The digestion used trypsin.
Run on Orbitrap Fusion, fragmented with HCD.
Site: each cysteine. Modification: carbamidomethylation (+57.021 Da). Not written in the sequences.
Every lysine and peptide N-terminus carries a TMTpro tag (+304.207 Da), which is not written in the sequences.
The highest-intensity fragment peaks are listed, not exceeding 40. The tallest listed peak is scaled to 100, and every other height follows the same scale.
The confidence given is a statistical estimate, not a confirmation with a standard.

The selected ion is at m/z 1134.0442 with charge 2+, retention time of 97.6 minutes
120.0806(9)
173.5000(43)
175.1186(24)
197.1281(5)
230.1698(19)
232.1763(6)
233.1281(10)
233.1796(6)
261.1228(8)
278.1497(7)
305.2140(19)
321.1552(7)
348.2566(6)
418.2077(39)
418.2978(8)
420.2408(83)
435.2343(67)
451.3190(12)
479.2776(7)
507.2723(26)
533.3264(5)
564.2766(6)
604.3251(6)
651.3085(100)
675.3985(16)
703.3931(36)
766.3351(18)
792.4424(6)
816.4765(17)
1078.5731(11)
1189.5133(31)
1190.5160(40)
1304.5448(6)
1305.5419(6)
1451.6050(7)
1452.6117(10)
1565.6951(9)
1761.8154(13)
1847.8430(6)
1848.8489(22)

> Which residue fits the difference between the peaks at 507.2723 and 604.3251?
gap=97.0528; residue=proline (P); residue mass=97.0528

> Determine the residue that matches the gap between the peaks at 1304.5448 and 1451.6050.
Gap of 147.0602 observed, consistent with residue mass 147.0684 for phenylalanine (F).

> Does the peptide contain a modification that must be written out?
None to report.

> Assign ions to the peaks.
- 175.1186: y1 +R
- 435.2343: y3 +PY
- 564.2766: y4 +E
- 651.3085: y5 +S
- 766.3351: y6 +D
- 1189.5133: y9 +FFE
- 1304.5448: y10 +D
- 1451.6050: y11 +F
- 1847.8430: y15
- 420.2408: b1 +D
- 507.2723: b2 +S
- 604.3251: b3 +P
- 703.3931: b4 +V
- 816.4765: b5 +L
- 1078.5731: b7 +FD
- 321.1552: y2-NH3
- 418.2077: y3-NH3
- 479.2776: a2
- 675.3985: a4
- 197.1281: PV internal
- 233.1281: PY-CO internal
- 261.1228: PY internal
- 120.0806: immonium F
- 305.2140: tag ion
- 1190.5160: y9 iso1
- 1305.5419: y10 iso1
- 1452.6117: y11 iso1

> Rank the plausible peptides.
DSPVLFDFFEDSEPYR (confidence 99%)

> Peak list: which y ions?
y1, y3, y4, y5, y6, y9, y10, y11 and y15.